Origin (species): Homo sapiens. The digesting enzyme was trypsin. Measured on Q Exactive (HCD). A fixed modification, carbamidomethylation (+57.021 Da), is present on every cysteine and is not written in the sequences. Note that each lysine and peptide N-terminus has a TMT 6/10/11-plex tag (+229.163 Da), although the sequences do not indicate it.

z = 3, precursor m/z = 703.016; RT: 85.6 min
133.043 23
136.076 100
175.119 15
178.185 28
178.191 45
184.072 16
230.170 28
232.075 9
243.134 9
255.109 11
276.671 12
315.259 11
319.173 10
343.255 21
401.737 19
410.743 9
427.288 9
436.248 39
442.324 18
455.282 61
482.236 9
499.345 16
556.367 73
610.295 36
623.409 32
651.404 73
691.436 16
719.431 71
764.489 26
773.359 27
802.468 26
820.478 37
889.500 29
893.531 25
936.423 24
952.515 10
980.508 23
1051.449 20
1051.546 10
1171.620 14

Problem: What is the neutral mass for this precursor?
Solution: 2106.026 Da, i.e. (m/z − 1.00728) × 3.

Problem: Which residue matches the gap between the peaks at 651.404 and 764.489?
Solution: Observed 113.085, residue mass 113.084, matched to leucine or isoleucine (L/I).

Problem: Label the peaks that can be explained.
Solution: y1 +R = 175.119, y3 +GS = 319.173, y4 +Y = 482.236, y6 +GA = 610.295, y7 +Y = 773.359, y8 +Y = 936.423, y9 +D = 1051.449, b3 +GPA = 455.282, b5 +PV = 651.404, b6 +L = 764.489, b7 +E = 893.531, b9 +YD = 1171.620, a3 = 427.288, a5 = 623.409, int(LE) = 243.134, imm Y = 136.076, tag ion = 230.170

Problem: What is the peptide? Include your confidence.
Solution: GPAPVLEYDYYGAYGSR (0.99)